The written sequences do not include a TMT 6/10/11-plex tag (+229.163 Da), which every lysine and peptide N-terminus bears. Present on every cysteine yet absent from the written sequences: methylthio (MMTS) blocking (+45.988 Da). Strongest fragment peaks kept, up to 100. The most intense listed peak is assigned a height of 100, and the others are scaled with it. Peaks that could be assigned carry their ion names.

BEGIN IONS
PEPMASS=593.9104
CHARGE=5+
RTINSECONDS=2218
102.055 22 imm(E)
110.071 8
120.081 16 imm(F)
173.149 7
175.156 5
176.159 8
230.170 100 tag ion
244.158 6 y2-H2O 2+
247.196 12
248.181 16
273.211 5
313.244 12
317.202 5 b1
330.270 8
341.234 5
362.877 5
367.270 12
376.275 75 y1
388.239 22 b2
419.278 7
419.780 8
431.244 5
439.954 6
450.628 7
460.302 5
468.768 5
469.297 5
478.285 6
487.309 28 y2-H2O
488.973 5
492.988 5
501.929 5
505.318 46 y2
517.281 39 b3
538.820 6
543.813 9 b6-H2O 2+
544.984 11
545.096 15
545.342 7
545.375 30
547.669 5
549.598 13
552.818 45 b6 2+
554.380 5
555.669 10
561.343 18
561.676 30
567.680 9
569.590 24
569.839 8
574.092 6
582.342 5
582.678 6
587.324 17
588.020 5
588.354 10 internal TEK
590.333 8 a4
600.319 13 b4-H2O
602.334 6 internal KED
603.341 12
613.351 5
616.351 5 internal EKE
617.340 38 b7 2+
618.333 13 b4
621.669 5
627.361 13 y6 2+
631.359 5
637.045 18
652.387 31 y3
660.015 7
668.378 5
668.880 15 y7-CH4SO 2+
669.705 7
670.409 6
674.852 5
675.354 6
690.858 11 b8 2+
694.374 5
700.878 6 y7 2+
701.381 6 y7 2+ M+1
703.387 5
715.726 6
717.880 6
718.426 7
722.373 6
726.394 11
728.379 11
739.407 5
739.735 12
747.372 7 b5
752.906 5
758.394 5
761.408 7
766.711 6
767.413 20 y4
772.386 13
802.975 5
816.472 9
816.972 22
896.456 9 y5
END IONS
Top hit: SAETEKEM[Oxidation]ANM[Oxidation]KEDFEK
Chance of being right: 99%
Modifications: oxidation on M8 and oxidation on M11 | Theoretical neutral mass: 2964.5232 Da | Explained intensity: 50% | Backbone bonds with an ion: 15 of 16 | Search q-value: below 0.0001 | From protein: Myosin-4 (Myh4, Q5SX39) | Residues: 846-862 | Protein's organism: Mus musculus | Measured neutral mass: 2964.516 Da | Residues the ladder does not order: A9-N10

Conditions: The specimen is from Mus musculus. Protein cleavage by trypsin. These spectra were measured on Orbitrap Fusion Lumos.